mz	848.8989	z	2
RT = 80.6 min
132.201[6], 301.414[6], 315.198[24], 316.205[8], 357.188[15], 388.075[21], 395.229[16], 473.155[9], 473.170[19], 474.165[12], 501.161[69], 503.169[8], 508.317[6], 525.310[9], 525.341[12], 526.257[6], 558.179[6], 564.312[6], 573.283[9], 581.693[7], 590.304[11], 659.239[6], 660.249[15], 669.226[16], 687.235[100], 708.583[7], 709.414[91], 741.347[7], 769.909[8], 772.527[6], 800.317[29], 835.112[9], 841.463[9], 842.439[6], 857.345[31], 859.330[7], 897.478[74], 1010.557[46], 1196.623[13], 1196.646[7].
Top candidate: C(+39.99)EDIWLGMPSPIPAK
How sure: leaning, 70%
Peak annotations: b5 = 687.235, y7 = 709.414, y9 = 897.478, b4 = 501.161, y10 = 1010.557, b7 = 857.345, b6 = 800.317, y3 = 315.198, b3 = 388.075, b5-H2O = 669.226, internal-WLG = 357.188, y5 = 525.341, y11-NH3²⁺ = 590.304, y11 = 1196.646, y5-NH3 = 508.317, a5 = 659.239

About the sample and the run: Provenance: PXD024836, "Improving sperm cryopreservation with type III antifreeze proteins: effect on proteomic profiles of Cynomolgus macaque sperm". Sample conditions: organism: Macaca fascicularis; material: sperm. Cleaved with trypsin. Which instrument? timsTOF Pro.